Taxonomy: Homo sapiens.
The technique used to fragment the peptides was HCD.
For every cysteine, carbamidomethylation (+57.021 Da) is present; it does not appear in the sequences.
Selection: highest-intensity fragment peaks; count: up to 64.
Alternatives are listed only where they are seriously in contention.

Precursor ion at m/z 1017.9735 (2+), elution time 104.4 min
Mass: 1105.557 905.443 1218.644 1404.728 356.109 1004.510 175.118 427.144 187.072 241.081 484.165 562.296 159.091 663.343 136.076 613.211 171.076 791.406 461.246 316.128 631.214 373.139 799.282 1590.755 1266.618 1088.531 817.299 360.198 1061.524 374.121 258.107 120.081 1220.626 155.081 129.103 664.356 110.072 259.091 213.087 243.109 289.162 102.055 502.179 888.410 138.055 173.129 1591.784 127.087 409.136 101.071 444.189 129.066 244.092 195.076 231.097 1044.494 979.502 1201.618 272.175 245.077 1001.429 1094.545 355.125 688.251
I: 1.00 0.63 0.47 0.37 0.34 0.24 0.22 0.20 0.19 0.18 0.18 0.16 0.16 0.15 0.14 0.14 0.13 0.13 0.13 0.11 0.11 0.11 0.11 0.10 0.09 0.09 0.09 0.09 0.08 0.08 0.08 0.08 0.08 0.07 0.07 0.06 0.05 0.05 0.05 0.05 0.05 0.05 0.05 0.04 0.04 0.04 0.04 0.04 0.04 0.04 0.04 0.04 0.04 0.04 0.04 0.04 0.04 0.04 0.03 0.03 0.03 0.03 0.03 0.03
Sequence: EEDAGEWITVNQTTTANR
Estimated confidence: 0.99
PTMs: none
Formula: C84H131N25O34
Error: +1.7 ppm
Explained intensity: 79%
Observed mass: 2033.932 Da
Stretches of unproven order: A4-G5
Assignments: 1105.557 y10; 905.443 y8; 1218.644 y11; 1404.728 y12; 356.109 b3-H2O; 1004.510 y9; 175.118 y1; 427.144 b4-H2O; 187.072 internal-DA; 241.081 b2-H2O; 484.165 b5-H2O; 562.296 y5; 159.091 imm(W); 663.343 y6; 613.211 b6-H2O; 791.406 y7; 461.246 y4; 316.128 internal-EW; 631.214 b6; 799.282 b7-H2O; 1088.531 y10-NH3; 817.299 b7; 360.198 y3; 374.121 b3; 258.107 internal-AGE; 259.091 b2; 243.109 internal-NQ; 289.162 y2; 102.055 a1; 502.179 b5; 888.410 y8-NH3; 101.071 imm(Q); 444.189 internal-AGEW; 129.066 internal-AG; 244.092 internal-DAG; 231.097 a2; 1201.618 y11-NH3; 245.077 internal-ED